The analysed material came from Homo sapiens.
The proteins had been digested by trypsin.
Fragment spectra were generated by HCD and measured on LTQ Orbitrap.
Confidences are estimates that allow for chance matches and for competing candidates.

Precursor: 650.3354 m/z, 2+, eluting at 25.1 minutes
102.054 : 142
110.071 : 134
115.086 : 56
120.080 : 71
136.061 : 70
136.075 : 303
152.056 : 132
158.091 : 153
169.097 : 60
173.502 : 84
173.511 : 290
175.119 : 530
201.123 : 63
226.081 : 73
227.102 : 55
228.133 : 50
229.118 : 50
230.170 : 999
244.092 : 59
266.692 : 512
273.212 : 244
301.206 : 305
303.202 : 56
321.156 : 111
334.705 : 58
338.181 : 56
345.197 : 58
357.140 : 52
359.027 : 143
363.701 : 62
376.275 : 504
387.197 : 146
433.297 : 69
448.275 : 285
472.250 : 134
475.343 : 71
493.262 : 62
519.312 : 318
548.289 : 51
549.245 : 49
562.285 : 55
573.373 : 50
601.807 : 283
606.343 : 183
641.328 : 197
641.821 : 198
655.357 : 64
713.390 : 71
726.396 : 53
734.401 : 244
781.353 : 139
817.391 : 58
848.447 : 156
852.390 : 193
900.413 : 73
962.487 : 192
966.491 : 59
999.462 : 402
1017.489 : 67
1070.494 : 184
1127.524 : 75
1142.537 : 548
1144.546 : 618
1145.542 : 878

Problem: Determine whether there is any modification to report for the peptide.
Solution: Yes - a TMT 6/10/11-plex tag on the N-terminus.

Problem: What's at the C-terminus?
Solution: R = arginine.

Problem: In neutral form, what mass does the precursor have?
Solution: That works out to 1298.656 Da: (m/z − 1.00728) × 2.

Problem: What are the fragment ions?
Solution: 120.080 immonium F; 136.075 immonium Y; 158.091 y1-17; 175.119 y1; 230.170 cleaved tag; 273.212 a1; 301.206 b1; 321.156 y2-17; 338.181 y2; 448.275 b2; 519.312 b3; 549.245 y4-17; 606.343 b4; 641.328 prec-18^2; 641.821 prec-17^2; 734.401 b5; 781.353 y6; 848.447 b6; 852.390 y7; 962.487 b7; 999.462 y8

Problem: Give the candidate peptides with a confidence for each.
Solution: (+229.16)-AFASQNNYR
Chance of being right: 0.99
Runners-up: none close

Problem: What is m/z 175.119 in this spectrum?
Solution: Identity of m/z 175.119: y1 - the last residue (R), charge 1+.